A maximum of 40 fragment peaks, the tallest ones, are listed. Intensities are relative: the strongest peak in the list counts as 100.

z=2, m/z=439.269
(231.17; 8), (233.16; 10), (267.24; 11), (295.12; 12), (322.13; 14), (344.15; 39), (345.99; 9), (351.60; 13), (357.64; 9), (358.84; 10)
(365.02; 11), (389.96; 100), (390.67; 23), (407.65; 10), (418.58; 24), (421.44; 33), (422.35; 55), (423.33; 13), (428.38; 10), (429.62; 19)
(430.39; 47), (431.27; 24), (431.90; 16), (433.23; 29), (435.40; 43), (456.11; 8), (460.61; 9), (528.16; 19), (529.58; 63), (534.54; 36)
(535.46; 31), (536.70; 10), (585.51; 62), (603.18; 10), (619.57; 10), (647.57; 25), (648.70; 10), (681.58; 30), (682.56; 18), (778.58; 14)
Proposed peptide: VPFVFIR, probability 90%
Mods: none
Elemental formula: C45H68N10O8
Bonds covered: 4 of 6
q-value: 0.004
Observed mass: 876.523 Da
What each peak is: 435.40 -> y3, 534.54 -> y4, 681.58 -> y5, 778.58 -> y6, 389.96 -> y6²⁺, 344.15 -> b3, 430.39 -> prec-H2O²⁺

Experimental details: Biological source: Selaginella moellendorffii. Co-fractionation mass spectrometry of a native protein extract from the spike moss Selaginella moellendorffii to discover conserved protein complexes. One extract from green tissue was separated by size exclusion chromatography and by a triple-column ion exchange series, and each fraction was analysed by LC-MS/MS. Sample details: run type: fraction series; material: green tissue; extract: native protein extract, size exclusion chromatography; fraction: SEC fraction 12. The enzyme used for digestion was trypsin. MS/MS acquired on Orbitrap Fusion Lumos. The fragment scans are low resolution (about ±0.5 m/z).